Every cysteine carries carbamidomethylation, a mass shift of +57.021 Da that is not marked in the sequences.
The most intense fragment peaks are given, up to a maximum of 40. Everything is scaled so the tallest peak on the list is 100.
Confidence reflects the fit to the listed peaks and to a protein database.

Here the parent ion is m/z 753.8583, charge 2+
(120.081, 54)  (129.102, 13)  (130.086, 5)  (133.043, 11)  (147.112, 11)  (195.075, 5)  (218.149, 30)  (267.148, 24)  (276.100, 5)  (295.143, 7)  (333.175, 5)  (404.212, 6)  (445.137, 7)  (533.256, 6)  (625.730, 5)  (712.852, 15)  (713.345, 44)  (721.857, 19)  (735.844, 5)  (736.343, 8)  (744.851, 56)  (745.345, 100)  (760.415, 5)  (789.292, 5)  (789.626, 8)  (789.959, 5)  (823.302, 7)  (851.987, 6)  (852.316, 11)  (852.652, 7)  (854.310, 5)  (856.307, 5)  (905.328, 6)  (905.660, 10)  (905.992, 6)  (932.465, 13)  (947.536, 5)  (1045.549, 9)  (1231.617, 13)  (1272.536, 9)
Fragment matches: 129.102 y1-H2O+, 130.086 y1-NH3+, 147.112 y1+, 218.149 y2+, 276.100 b2+, 333.175 y3+, 404.212 y4+, 445.137 b4-NH3+, 533.256 y5+, 721.857 parent-CH4SO++, 744.851 parent-H2O++, 745.345 parent-NH3++, 760.415 y7+, 932.465 y9+, 1045.549 y10+, 1231.617 y12+, 1272.536 b12-NH3+
Ranking: {"QM(ox)GELGDKVEADAK": 0.99}
Elemental formula: C61H103N17O25S
Theoretical neutral mass: 1505.7032 Da
Mass error: -0.7 ppm
Backbone bonds with an ion: 9 of 13

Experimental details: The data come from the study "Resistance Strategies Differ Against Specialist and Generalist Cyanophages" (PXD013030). Enzyme: trypsin. Tandem mass spectra were obtained on Q Exactive by means of HCD fragmentation.